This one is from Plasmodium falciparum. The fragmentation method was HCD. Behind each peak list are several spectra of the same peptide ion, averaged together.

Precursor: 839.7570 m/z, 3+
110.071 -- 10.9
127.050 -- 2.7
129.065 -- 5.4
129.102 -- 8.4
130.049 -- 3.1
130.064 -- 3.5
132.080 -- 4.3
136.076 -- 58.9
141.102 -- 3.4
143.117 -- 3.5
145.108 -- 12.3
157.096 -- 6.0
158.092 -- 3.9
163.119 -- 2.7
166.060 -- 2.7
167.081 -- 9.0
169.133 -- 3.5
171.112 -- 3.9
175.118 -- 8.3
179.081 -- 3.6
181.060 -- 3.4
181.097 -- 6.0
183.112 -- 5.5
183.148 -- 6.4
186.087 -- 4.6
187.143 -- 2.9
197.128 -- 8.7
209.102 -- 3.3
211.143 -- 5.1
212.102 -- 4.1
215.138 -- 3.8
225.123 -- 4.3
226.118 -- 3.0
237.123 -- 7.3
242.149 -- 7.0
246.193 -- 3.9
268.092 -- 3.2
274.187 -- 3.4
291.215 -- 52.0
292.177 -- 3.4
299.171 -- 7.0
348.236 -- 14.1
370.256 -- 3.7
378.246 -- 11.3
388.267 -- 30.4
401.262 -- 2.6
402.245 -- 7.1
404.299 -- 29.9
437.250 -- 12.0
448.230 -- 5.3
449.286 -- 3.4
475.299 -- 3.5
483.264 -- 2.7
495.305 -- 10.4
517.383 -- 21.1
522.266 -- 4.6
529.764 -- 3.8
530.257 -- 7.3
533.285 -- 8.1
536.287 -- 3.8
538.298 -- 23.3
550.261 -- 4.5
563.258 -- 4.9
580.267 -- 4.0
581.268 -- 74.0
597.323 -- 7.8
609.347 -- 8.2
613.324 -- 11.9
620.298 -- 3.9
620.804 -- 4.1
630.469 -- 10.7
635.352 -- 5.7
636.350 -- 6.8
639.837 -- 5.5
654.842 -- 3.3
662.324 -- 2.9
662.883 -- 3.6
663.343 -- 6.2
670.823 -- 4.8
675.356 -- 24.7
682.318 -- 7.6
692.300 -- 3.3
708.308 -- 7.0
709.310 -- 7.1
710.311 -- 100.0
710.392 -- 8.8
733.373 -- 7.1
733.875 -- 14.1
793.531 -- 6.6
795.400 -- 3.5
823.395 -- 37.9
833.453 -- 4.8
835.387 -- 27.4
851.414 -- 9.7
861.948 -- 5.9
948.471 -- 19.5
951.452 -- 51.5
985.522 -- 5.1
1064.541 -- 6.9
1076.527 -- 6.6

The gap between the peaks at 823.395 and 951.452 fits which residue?
With a residue mass of 128.059, glutamine (Q) matches the gap of 128.057.

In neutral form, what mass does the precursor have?
2516.249 Da; that is (m/z − 1.00728) times 3.

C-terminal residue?
It is arginine (R).

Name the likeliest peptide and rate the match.
[iTRAQ4plex]-FSSDELQILTYQLC[Carbamidomethyl]HTYVR, probability 99%

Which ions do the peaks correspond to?
175.12 (y1); 274.19 (y2); 437.25 (y3); 538.30 (y4); 675.36 (y5); 835.39 (y6); 948.47 (y7); 1076.53 (y8); 620.30 (y9++); 670.82 (y10++); 292.18 (b1); 581.27 (b4); 710.31 (b5); 823.40 (b6); 951.45 (b7); 1064.54 (b8); 158.09 (y1-NH3); 529.76 (y8-H2O++); 530.26 (y8-NH3++); 448.23 (b3-H2O); 563.26 (b4-H2O); 692.30 (b5-H2O); 682.32 (a5); 795.40 (a6); 187.14 (internal LT-CO); 197.13 (internal LT-H2O); 215.14 (internal LT); 242.15 (internal LQ); 110.07 (imm. H); 136.08 (imm. Y); 145.11 (whole tag); 620.80 (y9++ iso1)

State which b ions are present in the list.
b1, b4, b5, b6, b7 and b8.

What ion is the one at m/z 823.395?
It is b6 at m/z 823.395: the first 6 residues (FSSDEL), charge 1+.

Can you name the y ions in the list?
y1, y2, y3, y4, y5, y6, y7, y8, y9 and y10.